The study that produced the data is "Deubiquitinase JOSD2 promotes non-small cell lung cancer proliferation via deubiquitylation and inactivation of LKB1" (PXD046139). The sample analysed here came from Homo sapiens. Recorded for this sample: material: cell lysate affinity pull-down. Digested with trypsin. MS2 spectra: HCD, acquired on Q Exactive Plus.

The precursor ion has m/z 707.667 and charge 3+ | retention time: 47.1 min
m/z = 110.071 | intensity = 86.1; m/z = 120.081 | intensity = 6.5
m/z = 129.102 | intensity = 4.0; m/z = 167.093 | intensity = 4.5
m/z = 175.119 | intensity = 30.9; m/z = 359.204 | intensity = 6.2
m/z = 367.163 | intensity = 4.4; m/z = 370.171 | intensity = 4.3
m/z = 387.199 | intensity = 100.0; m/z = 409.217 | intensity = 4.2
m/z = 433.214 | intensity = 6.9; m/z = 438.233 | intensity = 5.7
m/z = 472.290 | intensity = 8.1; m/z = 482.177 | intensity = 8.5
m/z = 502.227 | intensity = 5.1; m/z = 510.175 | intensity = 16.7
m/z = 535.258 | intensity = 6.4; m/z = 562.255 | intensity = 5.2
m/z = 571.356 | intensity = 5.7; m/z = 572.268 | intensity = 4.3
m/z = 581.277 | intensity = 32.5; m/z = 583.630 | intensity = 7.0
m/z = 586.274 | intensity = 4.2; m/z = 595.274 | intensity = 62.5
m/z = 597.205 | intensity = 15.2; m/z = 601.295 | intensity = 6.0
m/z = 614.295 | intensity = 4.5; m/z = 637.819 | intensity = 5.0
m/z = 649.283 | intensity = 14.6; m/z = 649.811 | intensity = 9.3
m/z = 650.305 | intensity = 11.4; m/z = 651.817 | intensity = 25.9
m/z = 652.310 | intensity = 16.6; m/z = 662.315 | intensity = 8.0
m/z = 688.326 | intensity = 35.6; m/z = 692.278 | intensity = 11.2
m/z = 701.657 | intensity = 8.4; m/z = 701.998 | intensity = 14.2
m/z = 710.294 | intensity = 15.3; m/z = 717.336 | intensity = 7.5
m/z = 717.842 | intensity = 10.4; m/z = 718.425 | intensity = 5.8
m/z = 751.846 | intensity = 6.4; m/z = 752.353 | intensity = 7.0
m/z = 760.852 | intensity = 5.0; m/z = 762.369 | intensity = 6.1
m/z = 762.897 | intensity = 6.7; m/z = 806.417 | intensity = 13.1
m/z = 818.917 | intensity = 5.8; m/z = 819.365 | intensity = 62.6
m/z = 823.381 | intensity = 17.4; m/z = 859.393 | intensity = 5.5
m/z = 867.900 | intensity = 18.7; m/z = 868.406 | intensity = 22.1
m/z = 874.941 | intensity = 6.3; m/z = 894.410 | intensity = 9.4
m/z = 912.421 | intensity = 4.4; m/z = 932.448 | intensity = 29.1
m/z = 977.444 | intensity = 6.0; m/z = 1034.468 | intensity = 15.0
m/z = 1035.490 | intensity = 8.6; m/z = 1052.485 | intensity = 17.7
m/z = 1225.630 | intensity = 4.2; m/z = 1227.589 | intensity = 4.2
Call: SN[-17.0265]GMHSLIATGHLMSVDPDR
Match confidence: likely
Observed mass: 2119.979 Da
Explained peaks:
- H immonium, 110.071
- y1+, 175.119
- y3-NH3+, 370.171
- y3+, 387.199
- internal TGHL, 409.217
- y4+, 502.227
- b5+, 510.175
- y9++, 535.258
- b12-H2O++, 586.274
- b12++, 595.274
- b6+, 597.205
- y5+, 601.295
- y11++, 614.295
- y12++, 649.811
- b13++, 651.817
- y6+, 688.326
- b7-H2O+, 692.278
- parent-H2O+++, 701.657
- parent-NH3+++, 701.998
- b7+, 710.294
- b14++, 717.336
- b14++ isotope, 717.842
- b15-H2O++, 751.846
- b15-H2O++ isotope, 752.353
- b15++, 760.852
- y14++, 762.897
- y15++, 806.417
- y7+, 819.365
- b8+, 823.381
- b17-NH3++, 859.393
- b17++, 867.900
- b17++ isotope, 868.406
- y16++, 874.941
- b9+, 894.410
- y8+, 932.448
- b10-H2O+, 977.444
- b11-H2O+, 1034.468
- b11+, 1052.485
- y11+, 1227.589